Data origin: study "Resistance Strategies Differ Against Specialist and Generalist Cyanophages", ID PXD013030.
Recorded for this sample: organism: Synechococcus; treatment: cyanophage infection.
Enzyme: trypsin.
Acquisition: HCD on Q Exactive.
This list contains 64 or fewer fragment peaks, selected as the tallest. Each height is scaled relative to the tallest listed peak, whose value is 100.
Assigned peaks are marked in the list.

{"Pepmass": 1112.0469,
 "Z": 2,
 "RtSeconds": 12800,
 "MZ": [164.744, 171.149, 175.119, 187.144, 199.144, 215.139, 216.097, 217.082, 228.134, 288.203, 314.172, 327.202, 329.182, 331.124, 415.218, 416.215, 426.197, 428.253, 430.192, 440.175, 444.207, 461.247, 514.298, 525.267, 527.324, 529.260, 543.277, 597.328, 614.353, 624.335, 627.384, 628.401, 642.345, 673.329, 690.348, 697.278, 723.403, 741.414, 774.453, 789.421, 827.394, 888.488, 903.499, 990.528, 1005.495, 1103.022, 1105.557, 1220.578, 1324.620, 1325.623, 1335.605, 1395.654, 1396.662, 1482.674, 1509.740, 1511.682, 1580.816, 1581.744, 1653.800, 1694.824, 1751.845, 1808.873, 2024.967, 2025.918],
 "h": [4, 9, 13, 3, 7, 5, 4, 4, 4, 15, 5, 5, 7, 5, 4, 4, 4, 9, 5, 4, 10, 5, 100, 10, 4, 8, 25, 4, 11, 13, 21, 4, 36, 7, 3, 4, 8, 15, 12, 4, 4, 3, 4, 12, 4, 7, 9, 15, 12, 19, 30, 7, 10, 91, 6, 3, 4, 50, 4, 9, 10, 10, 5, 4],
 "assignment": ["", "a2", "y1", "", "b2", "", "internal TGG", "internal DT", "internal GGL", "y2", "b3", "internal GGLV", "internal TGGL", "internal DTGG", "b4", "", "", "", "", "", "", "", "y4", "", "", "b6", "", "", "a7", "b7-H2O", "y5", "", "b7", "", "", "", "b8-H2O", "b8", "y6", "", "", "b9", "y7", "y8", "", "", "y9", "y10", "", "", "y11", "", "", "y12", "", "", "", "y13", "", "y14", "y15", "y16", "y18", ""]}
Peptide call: VVDTGGLVFDDDSEFLPEIR
Probability: 99%
Other candidates: none
Modifications: none
Chemical formula: C99H151N23O35
Calculated mass: 2222.0743 Da
Precursor error: +2.2 ppm
Explained intensity: 73%
Backbone bonds with an ion: 17 of 19
Observed mass: 2222.079 Da
Residues the ladder does not order: P17-E18